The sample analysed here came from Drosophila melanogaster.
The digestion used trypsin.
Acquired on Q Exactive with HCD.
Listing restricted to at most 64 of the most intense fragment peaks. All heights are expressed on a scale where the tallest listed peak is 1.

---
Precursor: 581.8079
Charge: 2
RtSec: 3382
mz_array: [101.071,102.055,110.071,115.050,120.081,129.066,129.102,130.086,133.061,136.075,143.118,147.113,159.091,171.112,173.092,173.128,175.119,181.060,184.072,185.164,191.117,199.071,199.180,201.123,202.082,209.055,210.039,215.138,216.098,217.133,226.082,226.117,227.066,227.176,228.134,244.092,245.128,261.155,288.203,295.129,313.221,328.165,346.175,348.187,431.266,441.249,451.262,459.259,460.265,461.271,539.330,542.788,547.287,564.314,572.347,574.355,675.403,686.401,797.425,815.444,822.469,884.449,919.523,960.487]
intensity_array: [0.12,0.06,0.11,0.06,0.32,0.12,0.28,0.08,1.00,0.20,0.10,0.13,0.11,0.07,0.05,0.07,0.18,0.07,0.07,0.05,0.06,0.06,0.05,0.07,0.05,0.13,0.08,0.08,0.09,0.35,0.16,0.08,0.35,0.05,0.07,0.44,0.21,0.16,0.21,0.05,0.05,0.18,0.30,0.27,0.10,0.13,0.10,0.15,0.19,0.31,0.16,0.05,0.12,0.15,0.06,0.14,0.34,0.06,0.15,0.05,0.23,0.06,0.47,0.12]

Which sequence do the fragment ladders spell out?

The precursor has m/z 581.8079 and charge 2+, which gives a neutral mass of 1161.601 Da.

y ions read from the C-terminal end; the starting point is water plus a proton (19.018):
y1 147.113: +128.095 = K
y2 261.155: +114.042 = N
y3 348.187: +87.032 = S
y4 461.271: +113.084 = L/I
y5 574.355: +113.084 = L/I
y6 675.403: +101.048 = T
y7 822.469: +147.066 = F
y8 919.523: +97.054 = P
Step from the last y ion to MH+: 243.09 = tentatively D + Q, or E + N, or G + W, order unknown

These singly charged ions give only part of the sequence: [gap 243.09]PFTLLSNK. L is written for L/I.

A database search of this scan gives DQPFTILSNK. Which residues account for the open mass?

243.09 Da is DQ, whose residues add up to 243.086.
Total: 1161.603 Da calculated, 1161.601 Da from the precursor.

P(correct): 0.99
Peaks accounted for:
ion	m/z
immonium Q	101.071
immonium F	120.081
y1-H2O+	129.102
y1-NH3+	130.086
y1+	147.113
internal LS-CO	173.128
internal SN-H2O	184.072
internal IL-CO	199.180
internal LS	201.123
internal SN	202.082
internal TI	215.138
a2+	216.098
internal PF-CO	217.133
b2-H2O+	226.082
internal QP	226.117
b2-NH3+	227.066
internal IL	227.176
b2+	244.092
internal PF	245.128
y2+	261.155
internal PFT-H2O	328.165
internal PFT	346.175
y3+	348.187
y8-H2O++	451.262
internal PFTI	459.259
y8++	460.265
y4+	461.271
internal PFTIL	572.347
y5+	574.355
y6+	675.403
b7-H2O+	797.425
y7+	822.469
b8-H2O+	884.449
y8+	919.523